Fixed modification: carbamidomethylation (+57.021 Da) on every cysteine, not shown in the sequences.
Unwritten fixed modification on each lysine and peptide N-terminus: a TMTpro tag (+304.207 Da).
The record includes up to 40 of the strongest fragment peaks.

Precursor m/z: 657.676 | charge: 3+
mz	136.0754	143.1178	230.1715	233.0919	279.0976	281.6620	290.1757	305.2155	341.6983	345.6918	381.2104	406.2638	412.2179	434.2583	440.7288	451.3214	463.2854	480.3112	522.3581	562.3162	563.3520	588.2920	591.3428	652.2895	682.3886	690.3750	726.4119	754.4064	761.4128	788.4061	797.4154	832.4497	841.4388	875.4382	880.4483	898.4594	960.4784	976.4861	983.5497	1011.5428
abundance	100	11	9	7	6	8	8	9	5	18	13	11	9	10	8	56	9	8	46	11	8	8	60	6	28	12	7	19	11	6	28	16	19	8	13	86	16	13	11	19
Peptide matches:
  TGQYSGIYDCAK (firm, 99%)
PTMs: only the fixed ones; Bond coverage: 11 of 11; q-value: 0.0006; Source protein: Mitochondrial adenyl nucleotide antiporter SLC25A24 (SLC25A24, Q6NUK1); Residues: 321-332; Taxon: Homo sapiens; Precursor neutral mass: 1970.006 Da
Ion assignments:
* 136.0754 = Imm-Y
* 279.0976 = internal YD
* 305.2155 = cleaved tag
* 341.6983 = y3++
* 406.2638 = b1
* 451.3214 = y1
* 463.2854 = b2
* 522.3581 = y2
* 563.3520 = a3
* 591.3428 = b3
* 682.3886 = y3
* 726.4119 = a4
* 754.4064 = b4
* 797.4154 = y4
* 841.4388 = b5
* 880.4483 = b6-H2O
* 898.4594 = b6
* 960.4784 = y5
* 983.5497 = a7
* 1011.5428 = b7

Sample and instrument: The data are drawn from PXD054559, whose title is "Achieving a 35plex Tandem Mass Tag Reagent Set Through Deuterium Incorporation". The sample is from Homo sapiens. The protease used was trypsin. The method of fragmentation was HCD.